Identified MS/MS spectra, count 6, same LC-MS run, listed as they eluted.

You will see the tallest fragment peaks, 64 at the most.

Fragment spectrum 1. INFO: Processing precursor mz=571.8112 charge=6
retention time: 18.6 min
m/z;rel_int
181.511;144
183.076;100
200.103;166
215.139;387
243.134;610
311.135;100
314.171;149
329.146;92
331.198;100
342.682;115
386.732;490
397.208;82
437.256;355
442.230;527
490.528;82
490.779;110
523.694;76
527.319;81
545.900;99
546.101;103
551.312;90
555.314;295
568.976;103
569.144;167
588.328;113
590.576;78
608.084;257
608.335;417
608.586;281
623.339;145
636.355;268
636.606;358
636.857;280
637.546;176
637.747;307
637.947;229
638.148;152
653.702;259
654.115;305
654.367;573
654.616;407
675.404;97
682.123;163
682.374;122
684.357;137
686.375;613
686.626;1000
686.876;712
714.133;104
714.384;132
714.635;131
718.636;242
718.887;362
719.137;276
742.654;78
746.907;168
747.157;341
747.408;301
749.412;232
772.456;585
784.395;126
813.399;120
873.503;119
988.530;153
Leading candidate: LEAQLEEALAQRDPVHKPAIDIDTPADKTLK - high
Intensity explained: 34%
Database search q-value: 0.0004
Species: Chlamydomonas reinhardtii
Fragment assignments: a2 at 215.139 | b2 at 243.134 | internal EAQ-H2O at 311.135 | b3 at 314.171 | internal EAQ at 329.146 | y7²⁺ at 386.732 | internal PAID at 397.208 | y8²⁺ at 437.256 | b4 at 442.230 | a5 at 527.319 | y10²⁺ at 551.312 | b5 at 555.314 | precursor-NH3⁶⁺ at 568.976 | precursor-NH3⁶⁺ isotope at 569.144 | y16³⁺ at 588.328 | y18³⁺ at 653.702 | y6 at 675.404 | b6 at 684.357 | y14²⁺ at 749.412 | y7 at 772.456 | b7 at 813.399 | y8 at 873.503 | y9 at 988.530

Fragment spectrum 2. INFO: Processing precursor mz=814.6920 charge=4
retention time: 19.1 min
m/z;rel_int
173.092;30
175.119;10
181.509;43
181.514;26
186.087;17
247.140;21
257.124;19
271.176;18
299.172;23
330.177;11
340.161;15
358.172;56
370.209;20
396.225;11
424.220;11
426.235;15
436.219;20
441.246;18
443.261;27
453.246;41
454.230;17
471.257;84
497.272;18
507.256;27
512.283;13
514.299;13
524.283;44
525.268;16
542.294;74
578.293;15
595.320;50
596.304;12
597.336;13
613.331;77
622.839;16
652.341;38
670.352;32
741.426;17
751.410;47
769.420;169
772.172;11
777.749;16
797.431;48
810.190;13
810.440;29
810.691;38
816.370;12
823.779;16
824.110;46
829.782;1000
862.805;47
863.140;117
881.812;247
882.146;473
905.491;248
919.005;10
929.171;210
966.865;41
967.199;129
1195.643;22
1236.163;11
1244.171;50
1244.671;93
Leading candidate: TAGQLAAGVPPEEVVSSVSIPRPAPRPTSASAR - high
Intensity explained: 90%
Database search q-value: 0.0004
Species: Chlamydomonas reinhardtii
Fragment assignments: b2 at 173.092 | y1 at 175.119 | internal GQ at 186.087 | internal AGQ at 257.124 | internal GQL at 299.172 | a4 at 330.177 | b4-H2O at 340.161 | b4 at 358.172 | internal AGQL at 370.209 | a5 at 443.261 | b5-H2O at 453.246 | b5-NH3 at 454.230 | b5 at 471.257 | a6 at 514.299 | b6-H2O at 524.283 | b6-NH3 at 525.268 | b6 at 542.294 | b7-H2O at 595.320 | b7-NH3 at 596.304 | b7 at 613.331 | b8-H2O at 652.341 | b8 at 670.352 | a9 at 741.426 | b9-H2O at 751.410 | b9 at 769.420 | y23³⁺ at 797.431 | precursor-H2O⁴⁺ at 810.190 | precursor-NH3⁴⁺ at 810.440 | precursor-NH3⁴⁺ isotope at 810.691 | y24³⁺ at 829.782 | y25³⁺ at 862.805 | y25³⁺ isotope at 863.140 | y26³⁺ at 881.812 | y26³⁺ isotope at 882.146 | y27³⁺ at 905.491 | y18²⁺ at 919.005 | y28³⁺ at 929.171 | y29³⁺ at 966.865 | y29³⁺ isotope at 967.199 | y23²⁺ at 1195.643 | y24²⁺ at 1244.171 | y24²⁺ isotope at 1244.671

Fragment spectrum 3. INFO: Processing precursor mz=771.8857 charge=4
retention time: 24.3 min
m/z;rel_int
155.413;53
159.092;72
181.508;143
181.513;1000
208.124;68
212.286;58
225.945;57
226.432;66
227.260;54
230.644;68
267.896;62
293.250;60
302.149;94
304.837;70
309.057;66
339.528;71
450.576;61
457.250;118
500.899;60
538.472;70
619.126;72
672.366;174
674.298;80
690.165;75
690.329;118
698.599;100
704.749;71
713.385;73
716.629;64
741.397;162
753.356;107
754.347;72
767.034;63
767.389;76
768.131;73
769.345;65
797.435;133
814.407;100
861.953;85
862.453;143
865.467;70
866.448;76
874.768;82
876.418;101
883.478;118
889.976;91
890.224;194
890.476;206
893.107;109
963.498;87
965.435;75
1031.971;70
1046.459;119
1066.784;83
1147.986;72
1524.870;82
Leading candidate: FFLGHDDDVLC[Carbamidomethyl]TAIHPDRTTVATGQLGK - high
Intensity explained: 15%
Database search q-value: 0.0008
Species: Chlamydomonas reinhardtii
Fragment assignments: y13²⁺ at 672.366 | y20³⁺ at 713.385 | precursor-H2O⁴⁺ at 767.389 | y15²⁺ at 797.435 | y17²⁺ at 883.478 | y25³⁺ at 893.107 | y18²⁺ at 963.498 | b9 at 1046.459

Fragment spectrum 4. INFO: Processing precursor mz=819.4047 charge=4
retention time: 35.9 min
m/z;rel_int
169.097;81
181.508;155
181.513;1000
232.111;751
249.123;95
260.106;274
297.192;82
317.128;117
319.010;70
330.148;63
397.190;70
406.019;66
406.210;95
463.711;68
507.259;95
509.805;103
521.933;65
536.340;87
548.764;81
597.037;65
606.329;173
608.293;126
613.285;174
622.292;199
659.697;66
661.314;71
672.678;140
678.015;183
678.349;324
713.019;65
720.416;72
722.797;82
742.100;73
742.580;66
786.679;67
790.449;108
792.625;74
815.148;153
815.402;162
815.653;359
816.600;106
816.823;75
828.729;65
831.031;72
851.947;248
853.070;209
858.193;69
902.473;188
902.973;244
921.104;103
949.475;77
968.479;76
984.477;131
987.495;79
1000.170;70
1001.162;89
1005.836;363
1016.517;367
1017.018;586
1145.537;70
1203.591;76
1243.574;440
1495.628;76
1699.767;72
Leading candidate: C[Carbamidomethyl]VGLARPDGSTEPMTPAKLEEMNALVTGMAK - high
Intensity explained: 59%
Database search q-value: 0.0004
Species: Chlamydomonas reinhardtii
Fragment assignments: internal PA at 169.097 | a2 at 232.111 | b2 at 260.106 | internal PAK at 297.192 | b3 at 317.128 | internal PMT at 330.148 | y4 at 406.210 | y5 at 507.259 | b11-H2O²⁺ at 548.764 | y6 at 606.329 | b12-H2O²⁺ at 613.285 | b12²⁺ at 622.292 | y19³⁺ at 678.015 | y19³⁺ isotope at 678.349 | y8 at 790.449 | precursor-NH3⁴⁺ at 815.148 | precursor-NH3⁴⁺ isotope at 815.402 | precursor-NH3⁴⁺ 2nd isotope at 815.653 | y16²⁺ at 851.947 | y17²⁺ at 902.473 | y17²⁺ isotope at 902.973 | y29³⁺ at 1005.836 | y19²⁺ at 1016.517 | y19²⁺ isotope at 1017.018 | y23²⁺ at 1203.591 | b12 at 1243.574

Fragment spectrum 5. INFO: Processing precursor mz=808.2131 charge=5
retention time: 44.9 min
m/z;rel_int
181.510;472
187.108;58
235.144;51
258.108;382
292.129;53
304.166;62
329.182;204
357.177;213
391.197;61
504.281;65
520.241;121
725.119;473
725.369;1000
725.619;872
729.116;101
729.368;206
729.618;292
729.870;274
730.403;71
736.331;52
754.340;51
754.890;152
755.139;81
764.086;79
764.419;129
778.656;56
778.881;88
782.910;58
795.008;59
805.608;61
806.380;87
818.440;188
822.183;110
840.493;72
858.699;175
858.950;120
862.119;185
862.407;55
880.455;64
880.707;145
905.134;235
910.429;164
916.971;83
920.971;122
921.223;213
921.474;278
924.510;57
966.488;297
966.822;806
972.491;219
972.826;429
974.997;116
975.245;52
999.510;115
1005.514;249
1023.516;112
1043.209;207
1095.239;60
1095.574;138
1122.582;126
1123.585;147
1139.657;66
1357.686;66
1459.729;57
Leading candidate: AADVYSFGVIVWEM[Oxidation]YTGQRPFGGLTHGQILHVVSTGK - high
Intensity explained: 32%
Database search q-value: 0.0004
Species: Chlamydomonas reinhardtii
Fragment assignments: y2-NH3 at 187.108 | b3 at 258.108 | internal SFG at 292.129 | internal FGV at 304.166 | a4 at 329.182 | b4 at 357.177 | internal SFGV at 391.197 | b5 at 520.241 | y21³⁺ at 730.403 | b7-H2O at 736.331 | b7 at 754.340 | y22³⁺ at 764.086 | y22³⁺ isotope at 764.419 | y23³⁺ at 818.440 | y8 at 840.493 | b9 at 910.429 | y18²⁺ at 924.510 | y26³⁺ at 972.491 | y26³⁺ isotope at 972.826 | y27³⁺ at 1005.514 | b10 at 1023.516 | y28³⁺ at 1043.209 | y30³⁺ at 1095.239 | y30³⁺ isotope at 1095.574 | b11 at 1122.582 | b11 isotope at 1123.585

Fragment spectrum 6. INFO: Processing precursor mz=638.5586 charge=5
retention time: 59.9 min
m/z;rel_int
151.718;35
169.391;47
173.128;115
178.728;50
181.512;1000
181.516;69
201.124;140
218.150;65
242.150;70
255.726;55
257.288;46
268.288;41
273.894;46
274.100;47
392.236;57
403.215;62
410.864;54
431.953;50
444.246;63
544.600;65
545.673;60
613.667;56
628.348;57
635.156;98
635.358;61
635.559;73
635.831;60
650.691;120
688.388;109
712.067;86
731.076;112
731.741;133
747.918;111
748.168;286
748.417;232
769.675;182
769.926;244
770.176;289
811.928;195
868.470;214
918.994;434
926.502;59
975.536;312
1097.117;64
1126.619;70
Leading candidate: LSGQERLTLGALITIDVHARDVVAELAEAK - high
Intensity explained: 39%
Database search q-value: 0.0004
Species: Chlamydomonas reinhardtii
Fragment assignments: a2 at 173.128 | b2 at 201.124 | y2 at 218.150 | internal LGA at 242.150 | precursor-NH3⁵⁺ at 635.156 | precursor-NH3⁵⁺ isotope at 635.358 | precursor-NH3⁵⁺ 2nd isotope at 635.559 | y18³⁺ at 650.691 | y19³⁺ at 688.388 | y20³⁺ at 712.067 | y21³⁺ at 731.076 | y15²⁺ at 811.928 | y16²⁺ at 868.470 | y17²⁺ at 918.994 | y18²⁺ at 975.536 | b11 at 1126.619

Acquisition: Sample species: Chlamydomonas reinhardtii. Conditions of this sample: strain: CC-4422 (dhc1b-3, mt+); genotype: dhc1b-3 temperature-sensitive dynein-2 heavy chain mutant; material: cilia; treatment: 34 °C for 10 hours, in situ DSSO cross-linking; medium: Tris-acetate-phosphate (TAP); extract: DSSO cross-linked peptides, size exclusion chromatography fraction; fraction: SEC A4. The peptides result from digestion with trypsin. The mass spectrometer used for acquisition was Orbitrap Eclipse.